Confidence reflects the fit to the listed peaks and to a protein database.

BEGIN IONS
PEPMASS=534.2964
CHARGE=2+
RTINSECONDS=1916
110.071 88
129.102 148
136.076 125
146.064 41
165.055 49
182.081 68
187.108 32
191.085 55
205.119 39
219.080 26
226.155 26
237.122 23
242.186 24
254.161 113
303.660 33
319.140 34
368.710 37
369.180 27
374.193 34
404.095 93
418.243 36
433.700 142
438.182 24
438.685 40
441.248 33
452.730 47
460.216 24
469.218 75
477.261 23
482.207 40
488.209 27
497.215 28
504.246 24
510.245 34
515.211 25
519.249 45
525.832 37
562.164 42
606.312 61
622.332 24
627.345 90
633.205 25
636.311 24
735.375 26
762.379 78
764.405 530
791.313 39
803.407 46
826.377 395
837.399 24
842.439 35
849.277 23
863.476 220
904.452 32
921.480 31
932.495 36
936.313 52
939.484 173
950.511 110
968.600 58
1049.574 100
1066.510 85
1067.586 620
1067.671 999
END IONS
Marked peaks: 205.119 = y2; 441.248 = y4; 842.439 = y8; 939.484 = y9; 226.155 = b2; 627.345 = b6; 764.405 = b7; 863.476 = b8; 950.511 = b9; 187.108 = y2-H2O; 921.480 = y9-H2O; 374.193 = b7-NH3++; 932.495 = b9-H2O; 1067.586 = parent; 636.311 = internal-PTSNVH; 110.071 = immonium H
Plausible peptides:
* KPTSNVHVSV (99%)
Modifications: none | Elemental formula: C46H78N14O15 | Monoisotopic mass: 1066.5771 Da | Error: +1.1 ppm | Matched intensity: 37% | Cleavages seen: 6 of 9 | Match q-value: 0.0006 | Protein match: Perforin-1 (PRF1, P14222) | Residues: 138-147 | Precursor neutral mass: 1066.578 Da | Order not shown by the fragments: T3-V6

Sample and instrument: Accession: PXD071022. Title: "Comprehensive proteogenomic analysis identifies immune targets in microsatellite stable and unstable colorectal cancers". Organism(s): Homo sapiens. Sample details: material: primary tumor tissue (colon); clinical group: colorectal adenocarcinoma; extract: HLA class I peptides (W6/32 immunoprecipitation). Undigested sample; no protease applied. Acquisition was done on Orbitrap Ascend.